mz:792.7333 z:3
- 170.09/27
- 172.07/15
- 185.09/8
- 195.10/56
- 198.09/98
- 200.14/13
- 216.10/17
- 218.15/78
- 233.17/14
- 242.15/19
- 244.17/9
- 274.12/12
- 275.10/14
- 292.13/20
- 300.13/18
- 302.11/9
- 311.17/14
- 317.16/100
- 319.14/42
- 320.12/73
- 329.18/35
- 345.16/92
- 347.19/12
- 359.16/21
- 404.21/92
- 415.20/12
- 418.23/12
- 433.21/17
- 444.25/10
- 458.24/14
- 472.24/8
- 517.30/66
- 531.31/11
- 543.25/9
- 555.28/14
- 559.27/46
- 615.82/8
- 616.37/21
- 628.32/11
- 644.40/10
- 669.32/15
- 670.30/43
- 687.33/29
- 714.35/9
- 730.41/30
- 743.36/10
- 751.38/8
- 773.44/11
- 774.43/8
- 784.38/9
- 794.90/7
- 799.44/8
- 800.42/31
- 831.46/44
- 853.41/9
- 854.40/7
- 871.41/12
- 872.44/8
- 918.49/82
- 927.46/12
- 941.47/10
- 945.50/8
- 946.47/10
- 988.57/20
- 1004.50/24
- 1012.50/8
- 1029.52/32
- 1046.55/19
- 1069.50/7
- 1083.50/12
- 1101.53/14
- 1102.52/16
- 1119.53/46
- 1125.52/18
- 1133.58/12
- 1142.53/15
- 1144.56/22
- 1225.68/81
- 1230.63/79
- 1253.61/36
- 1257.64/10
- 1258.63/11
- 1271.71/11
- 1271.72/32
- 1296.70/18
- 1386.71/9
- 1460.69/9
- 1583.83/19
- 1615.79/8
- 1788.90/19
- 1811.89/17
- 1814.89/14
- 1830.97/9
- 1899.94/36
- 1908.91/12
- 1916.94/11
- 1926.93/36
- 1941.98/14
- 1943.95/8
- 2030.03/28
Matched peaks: none
Proposed sequence: unknown

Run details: Taxonomy: Saccharomyces cerevisiae. Recorded for this sample: material: cell lysate; extract: GFP-Trap immunoprecipitate. The proteins underwent trypsin digestion. The instrument used was Q Exactive HF. Fragment m/z values are singly charged equivalents where a charge could be assigned, and as recorded otherwise.